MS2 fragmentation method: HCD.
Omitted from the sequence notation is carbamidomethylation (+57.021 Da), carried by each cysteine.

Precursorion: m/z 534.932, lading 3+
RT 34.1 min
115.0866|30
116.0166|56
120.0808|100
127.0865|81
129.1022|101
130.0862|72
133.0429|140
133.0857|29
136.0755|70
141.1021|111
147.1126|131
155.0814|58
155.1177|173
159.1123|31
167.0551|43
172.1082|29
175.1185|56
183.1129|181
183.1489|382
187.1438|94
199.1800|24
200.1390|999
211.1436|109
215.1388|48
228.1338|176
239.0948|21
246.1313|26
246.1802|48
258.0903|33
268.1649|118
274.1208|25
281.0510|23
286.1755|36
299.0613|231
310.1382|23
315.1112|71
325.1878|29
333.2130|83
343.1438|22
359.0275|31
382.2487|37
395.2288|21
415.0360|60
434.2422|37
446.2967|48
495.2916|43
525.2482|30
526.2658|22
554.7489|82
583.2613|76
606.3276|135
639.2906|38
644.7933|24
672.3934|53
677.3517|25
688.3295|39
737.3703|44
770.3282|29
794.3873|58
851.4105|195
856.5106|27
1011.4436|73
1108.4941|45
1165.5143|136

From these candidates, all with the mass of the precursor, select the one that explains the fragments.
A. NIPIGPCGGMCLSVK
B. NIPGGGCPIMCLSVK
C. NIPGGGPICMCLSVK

Option A. Matched b and y ions by option: 17 for A, 9 for B and 9 for C.

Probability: 0.99
Labelled peaks:
127.0865: internal-GP-CO
129.1022: y1-H2O
130.0862: y1-NH3
133.0429: immonium C(cam)
147.1126: y1
155.0814: internal-GP
183.1489: internal-IP-CO
200.1390: a2
211.1436: internal-IP
215.1388: y4-NH3++
228.1338: b2
246.1802: y2
258.0903: internal-PC
268.1649: internal-PIG
274.1208: internal-CL
315.1112: internal-GPC
325.1878: b3
333.2130: y3
446.2967: y4
495.2916: b5
525.2482: internal-PIGPC
554.7489: y10++
583.2613: y11++
606.3276: y5
688.3295: y13++
737.3703: y6
794.3873: y7
851.4105: y8
1011.4436: y9
1108.4941: y10
1165.5143: y11